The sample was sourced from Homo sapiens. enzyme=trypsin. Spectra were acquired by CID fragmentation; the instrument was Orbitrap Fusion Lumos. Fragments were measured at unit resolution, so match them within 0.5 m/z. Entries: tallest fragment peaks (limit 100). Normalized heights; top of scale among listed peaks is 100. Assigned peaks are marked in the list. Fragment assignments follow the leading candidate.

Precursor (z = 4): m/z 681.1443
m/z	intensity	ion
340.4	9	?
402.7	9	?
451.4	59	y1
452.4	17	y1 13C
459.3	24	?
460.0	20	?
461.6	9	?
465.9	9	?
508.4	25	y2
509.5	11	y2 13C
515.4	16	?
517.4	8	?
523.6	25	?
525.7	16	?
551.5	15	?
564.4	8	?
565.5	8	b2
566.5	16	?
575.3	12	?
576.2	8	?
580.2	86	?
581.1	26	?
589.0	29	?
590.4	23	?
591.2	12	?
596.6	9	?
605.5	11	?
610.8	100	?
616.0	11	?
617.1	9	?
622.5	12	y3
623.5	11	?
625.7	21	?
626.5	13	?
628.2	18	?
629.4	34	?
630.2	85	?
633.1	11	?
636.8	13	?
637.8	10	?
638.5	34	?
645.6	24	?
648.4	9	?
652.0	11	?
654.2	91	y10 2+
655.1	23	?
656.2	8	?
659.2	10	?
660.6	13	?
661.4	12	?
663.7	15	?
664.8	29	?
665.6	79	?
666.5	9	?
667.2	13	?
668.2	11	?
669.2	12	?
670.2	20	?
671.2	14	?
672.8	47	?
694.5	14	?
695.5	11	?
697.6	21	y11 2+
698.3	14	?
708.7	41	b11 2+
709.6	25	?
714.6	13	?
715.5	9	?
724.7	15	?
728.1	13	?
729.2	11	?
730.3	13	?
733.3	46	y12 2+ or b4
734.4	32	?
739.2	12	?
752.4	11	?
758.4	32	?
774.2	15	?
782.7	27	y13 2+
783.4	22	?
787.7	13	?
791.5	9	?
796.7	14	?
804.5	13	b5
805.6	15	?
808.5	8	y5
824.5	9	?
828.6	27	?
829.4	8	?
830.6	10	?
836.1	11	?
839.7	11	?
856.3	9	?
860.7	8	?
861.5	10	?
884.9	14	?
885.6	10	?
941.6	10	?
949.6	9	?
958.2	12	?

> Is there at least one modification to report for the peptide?
Yes, this peptide has a TMTpro tag on the N-terminus and a TMTpro tag on K21.

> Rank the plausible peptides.
[+304.2071]-IFPAALQLVASGTVQLGENGK[+304.2071] - 90%

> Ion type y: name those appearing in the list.
y1, y2, y3, y5, y10, y11 and y13.